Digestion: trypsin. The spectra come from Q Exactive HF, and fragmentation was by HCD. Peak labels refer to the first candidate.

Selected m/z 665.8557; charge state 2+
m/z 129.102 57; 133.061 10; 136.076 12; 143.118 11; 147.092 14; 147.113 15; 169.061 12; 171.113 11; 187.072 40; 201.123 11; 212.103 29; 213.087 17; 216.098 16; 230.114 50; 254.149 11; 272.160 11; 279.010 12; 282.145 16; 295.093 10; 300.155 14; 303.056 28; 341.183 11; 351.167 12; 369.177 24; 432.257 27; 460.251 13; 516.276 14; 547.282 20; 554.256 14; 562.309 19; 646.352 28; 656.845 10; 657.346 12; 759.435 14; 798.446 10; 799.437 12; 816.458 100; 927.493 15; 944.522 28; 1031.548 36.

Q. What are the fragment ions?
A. 147.113 y_1 | 432.257 y_3 | 547.282 y_4 | 646.352 y_5 | 759.435 y_6 | 816.458 y_7 | 944.522 y_8 | 1031.548 y_9 | 516.276 y_9^2 | 187.072 b_2 | 300.155 b_3 | 129.102 y_1-H2O | 798.446 y_7-H2O | 799.437 y_7-NH3 | 927.493 y_8-NH3 | 169.061 b_2-H2O | 282.145 b_3-H2O | 369.177 b_4-H2O | 554.256 b_6-H2O | 272.160 a_3 | 656.845 precursor-H2O^2 | 143.118 internal GL-CO | 171.113 internal GL | 201.123 internal LS | 216.098 internal SQ | 657.346 precursor-H2O^2 13C

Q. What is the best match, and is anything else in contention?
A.
1) EGLSQGLVDREK, 0.99